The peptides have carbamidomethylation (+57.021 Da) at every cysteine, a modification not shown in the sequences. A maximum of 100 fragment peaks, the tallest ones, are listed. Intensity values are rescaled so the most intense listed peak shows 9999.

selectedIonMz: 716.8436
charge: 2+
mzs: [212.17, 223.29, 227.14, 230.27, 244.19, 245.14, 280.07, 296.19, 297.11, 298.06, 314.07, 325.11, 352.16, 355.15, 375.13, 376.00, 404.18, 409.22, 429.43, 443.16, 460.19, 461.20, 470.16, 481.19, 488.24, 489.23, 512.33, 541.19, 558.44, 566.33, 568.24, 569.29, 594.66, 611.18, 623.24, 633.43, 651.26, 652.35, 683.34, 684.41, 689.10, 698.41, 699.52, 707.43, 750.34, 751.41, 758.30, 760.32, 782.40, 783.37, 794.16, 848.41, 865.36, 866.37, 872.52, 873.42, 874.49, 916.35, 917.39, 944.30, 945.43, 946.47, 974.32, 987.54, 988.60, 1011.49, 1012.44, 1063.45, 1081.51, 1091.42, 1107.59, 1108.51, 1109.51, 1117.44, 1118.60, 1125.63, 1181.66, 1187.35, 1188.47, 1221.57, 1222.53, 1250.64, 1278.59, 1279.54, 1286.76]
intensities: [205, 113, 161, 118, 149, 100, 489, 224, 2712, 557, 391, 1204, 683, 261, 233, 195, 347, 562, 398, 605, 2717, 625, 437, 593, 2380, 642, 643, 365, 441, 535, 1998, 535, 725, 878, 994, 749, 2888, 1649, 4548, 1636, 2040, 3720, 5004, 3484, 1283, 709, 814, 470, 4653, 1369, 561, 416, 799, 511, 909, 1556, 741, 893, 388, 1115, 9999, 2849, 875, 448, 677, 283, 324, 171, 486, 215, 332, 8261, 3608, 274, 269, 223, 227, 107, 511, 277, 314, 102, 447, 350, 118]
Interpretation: GPGLYYVDSEGNR[+6.0201] - 99%
Theoretical neutral mass: 1431.6726 Da | Mass error: +0.0 ppm | Share of listed intensity explained: 65% | Bonds covered: 9 of 12 | Protein match: Proteasome subunit beta type-5 (PSMB5, P28074) | Protein's organism: Homo sapiens
Fragment matches: 212.17 -> b3; 297.11 -> a4; 325.11 -> b4; 352.16 -> y3; 460.19 -> a5; 470.16 -> b5-H2O; 481.19 -> y4; 488.24 -> b5; 489.23 -> b5 isotope; 568.24 -> y5; 569.29 -> y5 isotope; 611.18 -> y10++; 633.43 -> b6-H2O; 651.26 -> b6; 683.34 -> y6; 684.41 -> y6 isotope; 707.43 -> parent-H2O++; 750.34 -> b7; 751.41 -> b7 isotope; 782.40 -> y7; 783.37 -> y7 isotope; 865.36 -> b8; 866.37 -> b8 isotope; 945.43 -> y8; 946.47 -> y8 isotope; 1063.45 -> b10-H2O; 1081.51 -> b10; 1091.42 -> y9-NH3; 1108.51 -> y9; 1109.51 -> y9 isotope; 1221.57 -> y10; 1278.59 -> y11; 1279.54 -> y11 isotope

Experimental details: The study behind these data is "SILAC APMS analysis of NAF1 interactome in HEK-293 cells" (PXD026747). Sampled organism(s): Homo sapiens. Conditions of this sample: strain: Flp-In T-REx 293; material: cells; time: 3 h induction. The protease here was trypsin. The instrument in this experiment was LTQ Orbitrap Elite. Fragment tolerance: 0.5 m/z.